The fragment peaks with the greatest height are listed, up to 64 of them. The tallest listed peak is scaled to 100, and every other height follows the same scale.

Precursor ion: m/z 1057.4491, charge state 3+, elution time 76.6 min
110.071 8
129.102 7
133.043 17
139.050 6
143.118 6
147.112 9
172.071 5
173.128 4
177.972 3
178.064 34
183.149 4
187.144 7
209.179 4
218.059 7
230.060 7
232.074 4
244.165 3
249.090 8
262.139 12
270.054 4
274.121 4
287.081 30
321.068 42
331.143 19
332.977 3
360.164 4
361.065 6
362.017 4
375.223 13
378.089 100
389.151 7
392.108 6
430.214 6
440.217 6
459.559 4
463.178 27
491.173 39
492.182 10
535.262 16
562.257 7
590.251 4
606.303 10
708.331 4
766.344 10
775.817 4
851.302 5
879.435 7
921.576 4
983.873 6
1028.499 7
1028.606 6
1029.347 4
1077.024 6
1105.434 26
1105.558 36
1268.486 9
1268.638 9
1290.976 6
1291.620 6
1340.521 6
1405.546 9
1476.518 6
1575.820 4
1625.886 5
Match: C[Carbamidomethyl]C[Carbamidomethyl]GLVN[Deamidated]GAADWGNNFQHYPELC[Carbamidomethyl]AC[Carbamidomethyl]LDK
Certainty: uncertain
Competing matches: C[Carbamidomethyl]C[Carbamidomethyl]GLVNGAADWGNNFQHYPELC[Carbamidomethyl]AC[Carbamidomethyl]LDK at M+1, outside chance; C[Carbamidomethyl]C[Carbamidomethyl]GLVNGAADWGN[Deamidated]NFQHYPELC[Carbamidomethyl]AC[Carbamidomethyl]LDK, outside chance; C[Carbamidomethyl]C[Carbamidomethyl]GLVNGAADWGNN[Deamidated]FQHYPELC[Carbamidomethyl]AC[Carbamidomethyl]LDK, outside chance
Taxon: Homo sapiens | Measured neutral mass: 3169.325 Da
What each peak is (top candidate): H immonium = 110.071; y1-H2O+ = 129.102; a1+ = 133.043; y1+ = 147.112; y2+ = 262.139; b2+ = 321.068; int. C[Carbamidomethyl]GL = 331.143; y3+ = 375.223; b3+ = 378.089; int. C[Carbamidomethyl]LD = 389.151; int. C[Carbamidomethyl]AC[Carbamidomethyl] = 392.108; int. C[Carbamidomethyl]GLV = 430.214; a4+ = 463.178; b4+ = 491.173

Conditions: The sample analysed here came from Homo sapiens. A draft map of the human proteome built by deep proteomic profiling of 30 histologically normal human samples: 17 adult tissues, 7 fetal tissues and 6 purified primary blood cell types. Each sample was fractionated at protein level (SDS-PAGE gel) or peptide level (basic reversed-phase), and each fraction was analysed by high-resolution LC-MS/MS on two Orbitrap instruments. Experimental condition: clinical group: histologically normal; time: adult; material: colon; extract: SDS-PAGE gel protein fractionation; method: gel fractionation, LTQ Orbitrap Elite; fraction: 20. The peptides result from digestion with trypsin. Tandem mass spectra were obtained by HCD.